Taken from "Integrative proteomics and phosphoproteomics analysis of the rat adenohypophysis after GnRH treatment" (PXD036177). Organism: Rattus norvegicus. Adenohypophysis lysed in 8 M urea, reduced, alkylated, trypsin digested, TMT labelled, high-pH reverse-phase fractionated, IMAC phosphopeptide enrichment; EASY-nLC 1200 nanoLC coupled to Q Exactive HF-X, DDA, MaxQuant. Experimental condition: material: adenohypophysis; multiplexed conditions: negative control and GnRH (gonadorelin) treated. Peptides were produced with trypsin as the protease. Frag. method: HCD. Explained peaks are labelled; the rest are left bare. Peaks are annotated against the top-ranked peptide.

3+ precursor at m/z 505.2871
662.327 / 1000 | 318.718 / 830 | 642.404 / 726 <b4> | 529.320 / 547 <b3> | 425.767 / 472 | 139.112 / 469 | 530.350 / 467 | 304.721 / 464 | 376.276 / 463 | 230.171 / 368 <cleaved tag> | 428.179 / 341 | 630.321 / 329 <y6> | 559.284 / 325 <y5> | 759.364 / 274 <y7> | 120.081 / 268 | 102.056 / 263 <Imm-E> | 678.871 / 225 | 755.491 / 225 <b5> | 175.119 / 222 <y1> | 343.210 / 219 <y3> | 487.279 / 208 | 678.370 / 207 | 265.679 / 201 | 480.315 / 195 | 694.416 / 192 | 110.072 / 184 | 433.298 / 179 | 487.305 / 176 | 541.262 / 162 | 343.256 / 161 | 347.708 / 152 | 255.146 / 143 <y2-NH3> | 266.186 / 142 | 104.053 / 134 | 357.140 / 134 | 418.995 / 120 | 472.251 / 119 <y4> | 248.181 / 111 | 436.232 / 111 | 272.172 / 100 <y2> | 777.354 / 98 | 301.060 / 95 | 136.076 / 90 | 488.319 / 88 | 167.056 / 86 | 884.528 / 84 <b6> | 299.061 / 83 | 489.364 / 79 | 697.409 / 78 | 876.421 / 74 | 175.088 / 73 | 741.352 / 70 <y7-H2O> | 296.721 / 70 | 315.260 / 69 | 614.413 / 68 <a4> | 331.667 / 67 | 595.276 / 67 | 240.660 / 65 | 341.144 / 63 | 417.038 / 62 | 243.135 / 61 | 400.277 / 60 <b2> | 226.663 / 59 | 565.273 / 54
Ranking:
1. [TMT6plex]-GLELLEASEAPR [0.98]
Modified residues: a TMT 6/10/11-plex tag on the N-terminus
Error: +2.9 ppm
Explained intensity: 31%
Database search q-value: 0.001
Precursor neutral mass: 1512.839 Da
Order not shown by the fragments: G1-L2